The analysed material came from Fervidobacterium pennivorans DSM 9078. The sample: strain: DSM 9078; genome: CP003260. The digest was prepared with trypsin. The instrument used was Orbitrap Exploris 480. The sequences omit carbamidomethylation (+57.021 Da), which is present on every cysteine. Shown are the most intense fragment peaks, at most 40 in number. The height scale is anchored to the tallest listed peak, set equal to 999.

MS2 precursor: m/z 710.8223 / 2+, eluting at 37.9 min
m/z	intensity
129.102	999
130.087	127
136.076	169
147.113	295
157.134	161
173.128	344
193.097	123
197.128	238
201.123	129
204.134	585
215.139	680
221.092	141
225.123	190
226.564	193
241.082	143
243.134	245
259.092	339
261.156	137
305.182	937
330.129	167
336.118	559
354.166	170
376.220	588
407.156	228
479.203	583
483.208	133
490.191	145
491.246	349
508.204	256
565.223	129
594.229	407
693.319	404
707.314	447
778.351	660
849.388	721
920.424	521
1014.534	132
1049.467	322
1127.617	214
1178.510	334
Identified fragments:
479.203 y4+
594.229 y5+
707.314 y6+
778.351 y7+
849.388 y8+
920.424 y9+
1049.467 y10+
1178.510 y11+
243.134 b2+
225.123 b2-H2O+
483.208 b4-H2O+
215.139 a2+
330.129 EEA internal
Top candidate: EIEEAAAIDGCSR
Reliability: confident
Chemical formula: C56H93N17O24S | Calculated mass: 1419.6300 Da | Explained intensity: 40% | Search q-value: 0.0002 | Protein: Carbohydrate ABC transporter membrane protein 2, CUT1 family (Ferpe_0506, H9UAV1) | Residues: 170-182 | Neutral mass: 1419.630 Da